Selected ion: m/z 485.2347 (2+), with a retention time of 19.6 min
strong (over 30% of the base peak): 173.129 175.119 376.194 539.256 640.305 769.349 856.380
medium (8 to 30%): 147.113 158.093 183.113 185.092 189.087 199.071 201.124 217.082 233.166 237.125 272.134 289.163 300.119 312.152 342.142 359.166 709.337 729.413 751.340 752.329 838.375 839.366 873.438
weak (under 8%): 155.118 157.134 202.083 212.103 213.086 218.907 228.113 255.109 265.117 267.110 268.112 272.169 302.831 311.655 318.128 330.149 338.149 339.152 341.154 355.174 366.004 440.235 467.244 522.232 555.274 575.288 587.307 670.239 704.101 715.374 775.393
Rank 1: LSETYSNR (99%)
Formula: C40H64N12O16
Explained intensity: 73%
Bonds covered: 7 of 7
Protein: Ubiquinone biosynthesis monooxygenase COQ6, mitochondrial (COQ6, Q9Y2Z9)
Precursor neutral mass: 968.455 Da
Peak assignments: y1-NH3 (158.093) | a2 (173.129) | y1 (175.119) | b2-H2O (183.113) | SE-CO internal (189.087) | SE-H2O internal (199.071) | b2 (201.124) | SN internal (202.083) | SE internal (217.082) | TY-CO internal (237.125) | TY internal (265.117) | y2-NH3 (272.134) | y2 (289.163) | SET-H2O internal (300.119) | y5-H2O^2 (311.655) | b3-H2O (312.152) | SET internal (318.128) | y3-NH3 (359.166) | y3 (376.194) | y4-NH3 (522.232) | y4 (539.256) | y5 (640.305) | y6-H2O (751.340) | y6-NH3 (752.329) | y6 (769.349) | y7-H2O (838.375) | y7 (856.380)

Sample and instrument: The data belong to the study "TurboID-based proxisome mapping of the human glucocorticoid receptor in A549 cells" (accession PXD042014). The sample was obtained from Homo sapiens. Experimental condition: strain: A549; material: cells; extract: streptavidin pull-down of biotinylated proteins. Proteolysis: trypsin. Precursors were fragmented using HCD; instrument: Q Exactive HF.